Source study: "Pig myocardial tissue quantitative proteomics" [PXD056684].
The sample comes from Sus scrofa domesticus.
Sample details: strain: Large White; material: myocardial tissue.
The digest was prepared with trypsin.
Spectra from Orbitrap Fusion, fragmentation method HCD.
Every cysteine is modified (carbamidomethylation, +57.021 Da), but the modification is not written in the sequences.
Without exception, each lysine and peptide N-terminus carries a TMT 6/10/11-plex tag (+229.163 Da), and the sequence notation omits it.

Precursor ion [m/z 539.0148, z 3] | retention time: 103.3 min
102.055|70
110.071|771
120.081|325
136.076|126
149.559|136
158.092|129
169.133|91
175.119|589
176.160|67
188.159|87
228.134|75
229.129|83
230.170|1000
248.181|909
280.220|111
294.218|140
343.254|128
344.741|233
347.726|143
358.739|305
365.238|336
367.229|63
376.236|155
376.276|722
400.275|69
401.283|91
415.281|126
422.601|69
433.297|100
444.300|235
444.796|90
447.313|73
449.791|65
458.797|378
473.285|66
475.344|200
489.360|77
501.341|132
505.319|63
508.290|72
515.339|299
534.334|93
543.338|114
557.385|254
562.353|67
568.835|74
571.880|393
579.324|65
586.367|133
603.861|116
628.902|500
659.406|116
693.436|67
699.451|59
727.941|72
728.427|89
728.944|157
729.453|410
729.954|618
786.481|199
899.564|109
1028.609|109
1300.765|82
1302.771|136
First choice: KEISILNIAR (almost certain, 99%)
Mods: only the fixed ones; Elemental formula: C67[13C]8H133N17[15N]2O19; Calculated mass: 1614.0234 Da; Explained intensity: 36%; Order not fixed by the main ion series: I8-A9
Fragment assignments:
102.055  imm(E)
158.092  y1-NH3
175.119  y1
229.129  y2-NH3
230.170  whole tag
294.218  b1++
358.739  b2++
415.281  b3++
449.791  b4-H2O++
458.797  b4++
473.285  y4
515.339  b5++
571.880  b6++
586.367  y5
628.902  b7++
699.451  y6
786.481  y7
899.564  y8
1028.609  y9